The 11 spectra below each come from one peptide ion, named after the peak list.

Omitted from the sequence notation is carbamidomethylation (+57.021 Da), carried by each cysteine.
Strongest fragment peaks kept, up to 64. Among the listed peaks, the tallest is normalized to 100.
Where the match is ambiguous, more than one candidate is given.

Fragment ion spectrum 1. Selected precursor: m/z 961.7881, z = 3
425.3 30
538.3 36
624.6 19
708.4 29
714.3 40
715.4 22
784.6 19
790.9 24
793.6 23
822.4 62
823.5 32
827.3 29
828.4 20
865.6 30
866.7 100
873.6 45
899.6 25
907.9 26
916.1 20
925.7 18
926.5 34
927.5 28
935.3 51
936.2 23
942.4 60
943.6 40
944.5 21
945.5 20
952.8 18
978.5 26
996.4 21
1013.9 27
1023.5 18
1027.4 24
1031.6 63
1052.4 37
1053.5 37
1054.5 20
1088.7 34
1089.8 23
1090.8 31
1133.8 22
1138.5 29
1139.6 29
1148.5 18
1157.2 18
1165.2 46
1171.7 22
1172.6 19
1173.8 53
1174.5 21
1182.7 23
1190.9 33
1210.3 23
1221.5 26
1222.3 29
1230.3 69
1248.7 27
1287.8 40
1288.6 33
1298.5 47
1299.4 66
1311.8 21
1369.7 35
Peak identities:
ion	m/z
y(3)	425.3
y(4)	538.3
y(6)	708.4
y(7)	822.4
y(9)	978.5
y(10)	1138.5
y(11)	1298.5
y(12)(2+)	714.3
y(15)(2+)	916.1
b(13)(2+)	793.6
b(14)(2+)	873.6
b(17)(2+)	1031.6
b(18)(2+)	1088.7
b(20)(2+)	1173.8
b(21)(2+)	1230.3
b(22)(2+)	1287.8
y(7) M+1	823.5
Best match: SLNFLNHVQEQFQCCGVNGIIDYK
Probability correct: 0.99
PTMs: only the fixed ones
Theoretical neutral mass: 2882.3480 Da
Bonds covered: 10 of 23

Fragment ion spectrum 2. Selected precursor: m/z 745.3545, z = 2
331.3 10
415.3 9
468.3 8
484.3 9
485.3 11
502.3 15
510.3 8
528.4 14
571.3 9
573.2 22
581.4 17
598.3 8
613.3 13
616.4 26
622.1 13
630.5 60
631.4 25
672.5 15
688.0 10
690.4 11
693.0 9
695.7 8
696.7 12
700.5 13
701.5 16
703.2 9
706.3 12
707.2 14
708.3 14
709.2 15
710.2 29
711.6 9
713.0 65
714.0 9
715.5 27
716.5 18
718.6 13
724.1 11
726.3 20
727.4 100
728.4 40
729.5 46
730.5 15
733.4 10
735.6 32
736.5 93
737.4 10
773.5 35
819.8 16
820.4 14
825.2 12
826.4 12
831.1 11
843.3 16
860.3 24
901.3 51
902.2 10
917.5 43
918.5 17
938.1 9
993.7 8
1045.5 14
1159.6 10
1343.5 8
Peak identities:
ion	m/z
y(4)	502.3
y(5)	630.5
y(6)	729.5
y(8)	917.5
y(9)	1045.5
y(10)	1159.6
b(5)	573.2
b(8)	860.3
b(12)	1343.5
y(4)-H2O	484.3
y(4)-NH3	485.3
y(5)-NH3	613.3
b(8)-NH3	843.3
precursor-H2O(2+)	736.5
y(5) M+1	631.4
y(6) M+1	730.5
y(8) M+1	918.5
Best match: NDTNQGMVQQNIK
Probability correct: 0.99
PTMs: none
Theoretical neutral mass: 1488.6991 Da
Bonds covered: 7 of 12

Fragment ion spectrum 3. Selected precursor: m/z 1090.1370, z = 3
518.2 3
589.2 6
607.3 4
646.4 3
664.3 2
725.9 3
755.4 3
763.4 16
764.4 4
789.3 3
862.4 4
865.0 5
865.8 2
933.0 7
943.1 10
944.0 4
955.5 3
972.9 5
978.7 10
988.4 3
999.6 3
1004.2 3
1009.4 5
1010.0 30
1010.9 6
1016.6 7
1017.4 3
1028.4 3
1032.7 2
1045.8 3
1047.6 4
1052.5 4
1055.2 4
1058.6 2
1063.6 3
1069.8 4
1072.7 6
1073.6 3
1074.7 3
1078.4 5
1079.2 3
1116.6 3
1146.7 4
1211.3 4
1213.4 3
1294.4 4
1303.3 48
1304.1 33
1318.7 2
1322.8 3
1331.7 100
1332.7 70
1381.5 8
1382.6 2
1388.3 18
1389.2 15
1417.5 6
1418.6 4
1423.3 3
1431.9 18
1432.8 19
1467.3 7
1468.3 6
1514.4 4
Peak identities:
ion	m/z
y(16)(2+)	865.0
y(18)(2+)	943.1
y(19)(2+)	1016.6
y(21)(2+)	1146.7
y(22)(2+)	1211.3
y(24)(2+)	1303.3
y(25)(2+)	1331.7
y(26)(2+)	1388.3
y(27)(2+)	1431.9
y(28)(2+)	1467.3
y(28)(3+)	978.7
b(6)	607.3
b(7)	664.3
b(6)-H2O	589.2
Best match: DGYASLGPSEFLFGVYDGHGGCGCSSTVSER
Probability correct: 0.90
PTMs: only the fixed ones
Theoretical neutral mass: 3267.3873 Da
Bonds covered: 10 of 30

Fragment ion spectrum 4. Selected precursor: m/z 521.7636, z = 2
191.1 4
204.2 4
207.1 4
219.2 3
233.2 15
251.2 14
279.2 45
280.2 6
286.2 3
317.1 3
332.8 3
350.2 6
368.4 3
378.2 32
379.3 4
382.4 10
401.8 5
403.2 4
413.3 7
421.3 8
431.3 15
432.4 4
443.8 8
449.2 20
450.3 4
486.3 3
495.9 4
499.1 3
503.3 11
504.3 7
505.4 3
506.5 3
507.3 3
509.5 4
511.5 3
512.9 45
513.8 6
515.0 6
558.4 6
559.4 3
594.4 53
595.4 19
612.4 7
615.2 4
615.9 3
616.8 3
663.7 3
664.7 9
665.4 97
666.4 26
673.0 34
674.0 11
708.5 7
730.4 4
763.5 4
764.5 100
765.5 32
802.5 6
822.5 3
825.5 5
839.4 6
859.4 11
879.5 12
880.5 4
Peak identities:
ion	m/z
y(2)	204.2
y(4)	431.3
y(5)	594.4
y(6)	665.4
y(7)	764.5
y(8)	879.5
b(2)	279.2
b(3)	378.2
b(4)	449.2
b(5)	612.4
b(7)	839.4
y(4)-H2O	413.3
a(2)	251.2
a(3)	350.2
a(4)	421.3
precursor-H2O(2+)	512.9
b(3) M+1	379.3
y(4) M+1	432.4
b(4) M+1	450.3
y(5) M+1	595.4
y(6) M+1	666.4
y(7) M+1	765.5
y(8) M+1	880.5
Best match: YDVAYNIGK
Probability correct: 0.99
PTMs: none
Theoretical neutral mass: 1041.5131 Da
Bonds covered: 6 of 8

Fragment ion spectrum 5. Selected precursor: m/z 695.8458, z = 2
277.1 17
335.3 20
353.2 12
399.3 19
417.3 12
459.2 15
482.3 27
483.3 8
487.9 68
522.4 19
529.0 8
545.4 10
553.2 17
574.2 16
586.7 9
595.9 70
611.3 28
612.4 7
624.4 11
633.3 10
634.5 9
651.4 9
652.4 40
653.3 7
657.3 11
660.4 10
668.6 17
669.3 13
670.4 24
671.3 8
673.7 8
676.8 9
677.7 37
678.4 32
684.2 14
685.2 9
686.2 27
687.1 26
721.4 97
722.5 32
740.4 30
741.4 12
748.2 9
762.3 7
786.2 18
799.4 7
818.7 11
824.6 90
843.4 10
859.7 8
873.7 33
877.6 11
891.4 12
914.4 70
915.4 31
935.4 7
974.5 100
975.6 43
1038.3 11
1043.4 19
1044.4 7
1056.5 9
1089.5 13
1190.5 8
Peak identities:
ion	m/z
y(5)	574.2
y(6)	721.4
y(8)	877.6
y(9)	974.5
y(9)(2+)	487.9
y(10)	1089.5
y(10)(2+)	545.4
b(4)	417.3
b(7)	670.4
y(8)-H2O	859.7
b(4)-H2O	399.3
b(6)-H2O	553.2
b(7)-H2O	652.4
b(8)-H2O	799.4
b(7)-H2O M+1	653.3
b(7) M+1	671.3
y(6) M+1	722.5
y(9) M+1	975.6
Best match: ETADPGVFEVQAK
Probability correct: 0.90
PTMs: none
Theoretical neutral mass: 1389.6776 Da
Bonds covered: 5 of 12

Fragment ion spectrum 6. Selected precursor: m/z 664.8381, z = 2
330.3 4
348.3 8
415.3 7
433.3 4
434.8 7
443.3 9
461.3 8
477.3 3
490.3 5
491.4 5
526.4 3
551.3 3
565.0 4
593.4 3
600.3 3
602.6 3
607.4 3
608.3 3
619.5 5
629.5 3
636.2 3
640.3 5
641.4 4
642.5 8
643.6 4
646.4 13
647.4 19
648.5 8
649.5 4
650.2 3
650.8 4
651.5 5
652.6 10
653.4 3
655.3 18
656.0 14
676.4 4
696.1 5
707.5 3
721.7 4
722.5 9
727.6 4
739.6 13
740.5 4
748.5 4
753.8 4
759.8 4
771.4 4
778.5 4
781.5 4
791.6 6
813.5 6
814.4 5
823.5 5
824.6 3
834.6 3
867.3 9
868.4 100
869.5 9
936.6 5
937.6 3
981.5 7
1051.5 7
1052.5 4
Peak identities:
ion	m/z
y(4)	608.3
y(5)	771.4
y(6)	868.4
y(7)	981.5
b(3)	348.3
b(3)-H2O	330.3
a(4)	433.3
b(4)-H2O or y(3)-H2O	443.3
y(3) or b(4)	461.3
precursor-H2O(2+)	656.0
y(6) M+1	869.5
Best match: EAFLPYFQWK
Probability correct: 0.99
PTMs: none
Theoretical neutral mass: 1327.6601 Da
Bonds covered: 4 of 9

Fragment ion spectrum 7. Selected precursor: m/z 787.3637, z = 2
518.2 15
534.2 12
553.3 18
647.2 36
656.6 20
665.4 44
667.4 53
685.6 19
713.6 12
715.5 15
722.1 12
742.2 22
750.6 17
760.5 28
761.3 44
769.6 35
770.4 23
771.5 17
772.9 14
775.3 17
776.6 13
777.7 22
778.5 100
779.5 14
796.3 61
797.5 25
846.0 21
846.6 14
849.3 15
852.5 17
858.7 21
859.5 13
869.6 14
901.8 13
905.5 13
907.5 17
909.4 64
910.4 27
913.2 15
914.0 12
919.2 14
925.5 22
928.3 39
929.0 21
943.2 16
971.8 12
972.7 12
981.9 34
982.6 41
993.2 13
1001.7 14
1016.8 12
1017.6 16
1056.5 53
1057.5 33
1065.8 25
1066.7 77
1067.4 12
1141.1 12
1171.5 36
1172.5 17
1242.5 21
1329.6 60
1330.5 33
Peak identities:
ion	m/z
y(4)	553.3
y(5)	667.4
y(6)	796.3
y(7)	909.4
y(8)	1056.5
y(9)	1171.5
y(10)	1242.5
y(11)	1329.6
y(12)(2+)	722.1
b(5)	518.2
b(8)	907.5
b(6) or y(11)(2+)	665.4
precursor-H2O(2+)	778.5
y(6) M+1	797.5
y(7) M+1	910.4
y(8) M+1	1057.5
y(9) M+1	1172.5
y(11) M+1	1330.5
Best match: MLSADFLENNYEK
Probability correct: 0.99
PTMs: none
Theoretical neutral mass: 1572.7130 Da
Bonds covered: 9 of 12

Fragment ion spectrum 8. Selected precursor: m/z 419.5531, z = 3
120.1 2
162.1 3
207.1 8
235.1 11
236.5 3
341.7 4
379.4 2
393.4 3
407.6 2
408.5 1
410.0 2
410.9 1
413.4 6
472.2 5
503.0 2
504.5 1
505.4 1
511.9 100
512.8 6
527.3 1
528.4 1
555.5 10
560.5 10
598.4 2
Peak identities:
ion	m/z
y(8)(2+)	511.9
y(8)(3+)	341.7
y(9)(2+)	555.5
b(2)	235.1
a(2) or y(3)(2+)	207.1
Best match: FSPVWLNEHK
Probability correct: 0.90
PTMs: none
Theoretical neutral mass: 1255.6350 Da
Bonds covered: 2 of 9

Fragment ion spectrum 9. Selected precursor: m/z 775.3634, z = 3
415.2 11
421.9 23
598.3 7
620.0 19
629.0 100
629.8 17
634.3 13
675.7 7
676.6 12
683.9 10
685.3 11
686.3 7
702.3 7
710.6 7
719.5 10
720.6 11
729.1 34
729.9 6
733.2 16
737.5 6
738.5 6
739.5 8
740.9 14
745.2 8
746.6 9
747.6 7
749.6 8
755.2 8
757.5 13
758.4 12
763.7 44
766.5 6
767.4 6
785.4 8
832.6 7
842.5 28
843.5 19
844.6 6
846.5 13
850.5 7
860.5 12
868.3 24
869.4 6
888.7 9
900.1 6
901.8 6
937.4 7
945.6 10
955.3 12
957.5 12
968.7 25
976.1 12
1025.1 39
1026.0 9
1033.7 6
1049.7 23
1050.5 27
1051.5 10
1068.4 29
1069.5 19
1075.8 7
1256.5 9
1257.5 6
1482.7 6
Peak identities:
ion	m/z
y(4)	598.3
y(5)	745.2
y(6)	842.5
y(6)(2+)	421.9
y(7)	957.5
y(10)	1256.5
y(10)(2+)	629.0
y(11)(2+)	685.3
y(12)(2+)	729.1
y(13)(2+)	785.4
b(8)	755.2
b(9)	868.3
b(10)	955.3
b(11)	1068.4
b(15)	1482.7
b(18)(2+)	945.6
y(10)-H2O(2+)	620.0
b(9)-H2O	850.5
b(10)-H2O	937.4
b(11)-H2O	1050.5
y(6) M+1	843.5
b(9) M+1	869.4
b(11)-H2O M+1	1051.5
b(11) M+1	1069.5
y(10) M+1	1257.5
Best match: SDGSASSYISLPTTDPFYLM[+15.9949]R
Probability correct: 0.90
PTMs: oxidation on M20
Theoretical neutral mass: 2323.0678 Da
Bonds covered: 9 of 20

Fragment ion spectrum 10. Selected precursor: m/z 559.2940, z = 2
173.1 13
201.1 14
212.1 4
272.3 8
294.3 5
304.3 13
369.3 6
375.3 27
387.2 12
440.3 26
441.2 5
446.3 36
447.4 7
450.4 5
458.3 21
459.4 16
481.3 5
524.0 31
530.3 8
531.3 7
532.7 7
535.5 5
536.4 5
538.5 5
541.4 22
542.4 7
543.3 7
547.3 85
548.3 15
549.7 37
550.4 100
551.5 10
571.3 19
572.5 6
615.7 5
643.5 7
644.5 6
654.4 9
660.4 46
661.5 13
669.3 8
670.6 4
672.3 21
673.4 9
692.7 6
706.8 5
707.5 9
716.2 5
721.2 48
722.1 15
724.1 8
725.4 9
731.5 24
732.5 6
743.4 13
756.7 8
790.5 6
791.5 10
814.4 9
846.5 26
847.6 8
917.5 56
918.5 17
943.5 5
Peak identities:
ion	m/z
y(2)	304.3
y(3)	375.3
y(4)	446.3
y(5)	547.3
y(6)	660.4
y(7)	731.5
y(8)	846.5
y(9)	917.5
b(2)	201.1
b(3)	272.3
b(4)	387.2
b(5)	458.3
b(6)	571.3
b(7)	672.3
b(8)	743.4
b(9)	814.4
b(10)	943.5
y(5)-NH3	530.3
b(4)-H2O	369.3
b(5)-H2O	440.3
b(7)-H2O	654.4
b(8)-H2O	725.4
a(2)	173.1
a(6)	543.3
precursor-H2O(2+)	550.4
b(5)-H2O M+1	441.2
y(4) M+1	447.4
y(5) M+1	548.3
b(6) M+1	572.5
y(6) M+1	661.5
b(7) M+1	673.4
y(7) M+1	732.5
y(8) M+1	847.6
y(9) M+1	918.5
Best match: SLADALTAAER
Probability correct: 0.99
PTMs: none
Theoretical neutral mass: 1116.5775 Da
Bonds covered: 9 of 10

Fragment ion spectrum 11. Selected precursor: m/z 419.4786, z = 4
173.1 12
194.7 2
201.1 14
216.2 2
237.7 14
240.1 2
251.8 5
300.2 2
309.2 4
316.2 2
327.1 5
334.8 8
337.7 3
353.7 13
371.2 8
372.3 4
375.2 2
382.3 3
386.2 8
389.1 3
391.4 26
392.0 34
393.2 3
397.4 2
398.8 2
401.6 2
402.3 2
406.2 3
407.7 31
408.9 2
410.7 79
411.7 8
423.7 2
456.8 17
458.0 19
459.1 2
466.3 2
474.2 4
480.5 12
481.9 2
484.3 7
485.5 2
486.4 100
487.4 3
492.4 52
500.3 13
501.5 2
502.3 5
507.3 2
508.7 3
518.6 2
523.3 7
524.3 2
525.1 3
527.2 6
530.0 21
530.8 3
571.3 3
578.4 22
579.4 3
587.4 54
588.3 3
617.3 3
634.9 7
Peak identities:
ion	m/z
y(8)(2+)	458.0
y(9)(3+)	334.8
y(10)(2+)	530.0
y(10)(3+)	353.7
y(11)(2+)	587.4
y(11)(3+)	392.0
b(2)	201.1
b(4)	389.1
b(6)	617.3
y(4)-H2O	500.3
y(11)-H2O(2+)	578.4
b(4)-H2O	371.2
a(2)	173.1
y(14)(3+) or y(9)-H2O(2+)	492.4
y(4)-H2O M+1	501.5
Best match: SISTIDGSELPGKDKK
Probability correct: 0.99
PTMs: none
Theoretical neutral mass: 1673.8836 Da
Bonds covered: 6 of 15

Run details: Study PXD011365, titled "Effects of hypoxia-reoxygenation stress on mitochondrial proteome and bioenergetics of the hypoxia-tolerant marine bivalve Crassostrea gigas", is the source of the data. Species of origin: Magallana gigas. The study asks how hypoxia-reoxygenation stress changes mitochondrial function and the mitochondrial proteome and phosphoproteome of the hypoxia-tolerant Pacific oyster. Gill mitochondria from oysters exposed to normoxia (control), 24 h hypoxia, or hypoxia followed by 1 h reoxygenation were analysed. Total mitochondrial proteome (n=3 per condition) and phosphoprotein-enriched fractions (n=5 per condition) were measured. Proteins were digested with trypsin. Expect fragment mass errors of up to 0.5 m/z.